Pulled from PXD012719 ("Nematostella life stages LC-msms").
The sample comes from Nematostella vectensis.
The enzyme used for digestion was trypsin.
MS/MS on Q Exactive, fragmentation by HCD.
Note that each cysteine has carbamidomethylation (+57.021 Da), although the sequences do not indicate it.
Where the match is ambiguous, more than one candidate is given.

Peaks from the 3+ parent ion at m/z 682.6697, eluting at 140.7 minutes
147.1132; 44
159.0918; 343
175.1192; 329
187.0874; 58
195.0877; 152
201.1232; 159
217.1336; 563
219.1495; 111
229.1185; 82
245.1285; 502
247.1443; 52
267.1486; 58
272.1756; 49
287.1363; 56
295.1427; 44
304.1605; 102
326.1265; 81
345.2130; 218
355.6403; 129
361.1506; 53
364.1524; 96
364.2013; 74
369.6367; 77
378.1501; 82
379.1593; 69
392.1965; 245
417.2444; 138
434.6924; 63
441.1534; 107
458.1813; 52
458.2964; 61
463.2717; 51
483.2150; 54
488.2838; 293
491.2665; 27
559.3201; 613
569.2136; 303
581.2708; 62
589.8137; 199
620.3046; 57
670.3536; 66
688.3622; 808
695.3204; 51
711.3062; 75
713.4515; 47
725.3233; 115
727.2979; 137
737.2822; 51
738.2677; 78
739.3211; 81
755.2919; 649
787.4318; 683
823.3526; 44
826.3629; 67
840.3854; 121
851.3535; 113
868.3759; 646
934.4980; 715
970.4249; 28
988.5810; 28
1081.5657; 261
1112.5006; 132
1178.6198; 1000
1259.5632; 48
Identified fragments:
- y1 +R, 175.12
- y2 +E, 304.16
- y3 +L, 417.24
- y4 +A, 488.28
- y5 +A, 559.32
- y6 +E, 688.36
- y7 +V, 787.43
- y8 +F, 934.50
- y9 +F, 1081.57
- y10 +P, 1178.62
- y10++, 589.81
- b2 +GH, 195.09
- b3 +M, 326.13
- b4 +D, 441.15
- b5 +Q, 569.21
- b6 +W, 755.29
- b6++, 378.15
- b7 +L, 868.38
- b7++, 434.69
- b8++ +P, 483.22
- b9 +F, 1112.50
- b10 +F, 1259.56
- y2-NH3, 287.14
- y6-H2O, 670.35
- b6-H2O, 737.28
- b6-NH3, 738.27
- b6-NH3++, 369.64
- b7-NH3, 851.35
- a6, 727.30
- a7, 840.39
- int(VE-CO), 201.12
- int(PF-CO), 217.13
- int(FV-CO), 219.15
- int(VE), 229.12
- int(PF), 245.13
- int(FV), 247.14
- int(FF-CO), 267.15
- int(FF), 295.14
- int(PFF), 392.20
- int(PFFV), 491.27
- int(PFFVE), 620.30
- W immonium, 159.09
Best match: GHMDQWLPFFVEAALER
Probability: 99%
Modified residues: none
Theoretical neutral mass: 2044.9829 Da
Precursor error: +2.1 ppm
Matched intensity: 87%
Protein match: Importin N-terminal domain-containing protein (NEMVEDRAFT_v1g177781, A7RH01)
Residues: 714-730
Taxon: Nematostella vectensis
Order not fixed by the main ion series: G1-H2